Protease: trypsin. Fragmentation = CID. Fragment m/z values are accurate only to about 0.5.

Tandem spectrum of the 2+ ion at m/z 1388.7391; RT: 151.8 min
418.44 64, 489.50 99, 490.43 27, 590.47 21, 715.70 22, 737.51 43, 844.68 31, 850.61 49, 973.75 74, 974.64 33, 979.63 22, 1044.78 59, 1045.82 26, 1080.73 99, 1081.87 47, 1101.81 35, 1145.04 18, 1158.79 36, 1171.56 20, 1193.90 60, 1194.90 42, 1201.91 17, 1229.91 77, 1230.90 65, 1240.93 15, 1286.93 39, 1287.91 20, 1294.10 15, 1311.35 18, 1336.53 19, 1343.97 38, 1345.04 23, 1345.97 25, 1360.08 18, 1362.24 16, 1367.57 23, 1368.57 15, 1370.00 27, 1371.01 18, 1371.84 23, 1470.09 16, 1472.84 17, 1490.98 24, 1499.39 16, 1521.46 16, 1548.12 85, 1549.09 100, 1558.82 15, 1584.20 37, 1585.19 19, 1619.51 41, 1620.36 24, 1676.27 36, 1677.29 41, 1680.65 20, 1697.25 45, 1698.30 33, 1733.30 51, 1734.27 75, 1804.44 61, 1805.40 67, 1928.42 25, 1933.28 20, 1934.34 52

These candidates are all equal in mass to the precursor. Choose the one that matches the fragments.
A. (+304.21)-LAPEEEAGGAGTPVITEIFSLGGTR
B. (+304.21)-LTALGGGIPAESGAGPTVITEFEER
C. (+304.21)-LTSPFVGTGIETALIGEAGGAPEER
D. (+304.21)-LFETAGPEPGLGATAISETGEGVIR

(A)

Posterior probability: 99%
Annotated peaks:
  590.47 y6
  737.51 y7
  850.61 y8
  979.63 y9
  1080.73 y10
  1193.90 y11
  1490.98 y14
  1548.12 y15
  1676.27 y17
  1733.30 y18
  1804.44 y19
  1933.28 y20
  1145.04 y23++
  418.44 b1
  489.50 b2
  715.70 b4
  844.68 b5
  973.75 b6
  1044.78 b7
  1101.81 b8
  1158.79 b9
  1229.91 b10
  1286.93 b11
  1584.20 b14
  1697.25 b15
  1171.56 y24-H2O++
  1370.00 b12-H2O
  1201.91 a10
  490.43 b2 iso1
  974.64 b6 iso1
  1045.82 b7 iso1
  1081.87 y10 iso1
  1194.90 y11 iso1
  1230.90 b10 iso1
  1287.91 b11 iso1
  1371.01 b12-H2O iso1
  1549.09 y15 iso1
  1585.19 b14 iso1
  1677.29 y17 iso1
  1698.30 b15 iso1
  1805.40 y19 iso1